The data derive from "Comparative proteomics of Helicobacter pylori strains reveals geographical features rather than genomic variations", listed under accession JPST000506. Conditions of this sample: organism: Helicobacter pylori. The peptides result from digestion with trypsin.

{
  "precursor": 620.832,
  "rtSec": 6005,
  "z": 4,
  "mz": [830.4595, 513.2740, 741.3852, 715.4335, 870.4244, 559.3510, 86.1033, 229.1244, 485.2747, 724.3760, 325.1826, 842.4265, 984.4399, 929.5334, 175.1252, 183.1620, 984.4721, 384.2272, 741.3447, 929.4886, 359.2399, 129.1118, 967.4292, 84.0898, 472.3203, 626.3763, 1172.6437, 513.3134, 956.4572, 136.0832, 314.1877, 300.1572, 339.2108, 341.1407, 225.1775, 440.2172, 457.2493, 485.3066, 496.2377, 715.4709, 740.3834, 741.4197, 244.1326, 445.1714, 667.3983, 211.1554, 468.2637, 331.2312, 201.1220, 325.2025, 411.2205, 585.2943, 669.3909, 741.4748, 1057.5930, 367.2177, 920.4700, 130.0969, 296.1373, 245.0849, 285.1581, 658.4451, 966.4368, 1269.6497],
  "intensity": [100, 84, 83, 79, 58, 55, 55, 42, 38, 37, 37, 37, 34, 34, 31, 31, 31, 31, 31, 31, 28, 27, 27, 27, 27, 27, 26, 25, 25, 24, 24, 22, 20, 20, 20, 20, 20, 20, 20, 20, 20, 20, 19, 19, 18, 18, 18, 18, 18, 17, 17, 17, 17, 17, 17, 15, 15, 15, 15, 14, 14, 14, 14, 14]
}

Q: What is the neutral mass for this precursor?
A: 2479.299 Da, from (m/z − 1.00728) × 4.

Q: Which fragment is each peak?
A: y1 +R (175.1252) | y3 +LA (359.2399) | y4 +L (472.3203) | y5 +S (559.3510) | y6 +V (658.4451) | y7 +G (715.4335) | y8 +D (830.4595) | y9 +V (929.5334) | y10 +K (1057.5930) | y11 +D (1172.6437) | b3 +RLN (384.2272) | b4 +E (513.2740) | b5 +L (626.3763) | b6 +D (741.3852) | b7 +E (870.4244) | b8 +N (984.4721) | y2-NH3 (229.1244) | y12-NH3 (1269.6497) | y14-NH3++ (740.3834) | b3-NH3 (367.2177) | b4-NH3 (496.2377) | b6-NH3 (724.3760) | b8-H2O (966.4368) | b8-NH3 (967.4292) | a1 (129.1118) | a4 (485.2747) | a7 (842.4265) | internal-SL (201.1220) | internal-NPI (325.1826) | internal-ENP (341.1407) | internal-PIND (440.2172)

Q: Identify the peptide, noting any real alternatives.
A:
* RLNELDENPINDKVDGVSLLAR: near certain, 99%

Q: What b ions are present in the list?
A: b3, b4, b5, b6, b7 and b8.

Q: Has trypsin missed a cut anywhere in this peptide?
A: Number missed: 2, directly after R1 and K13.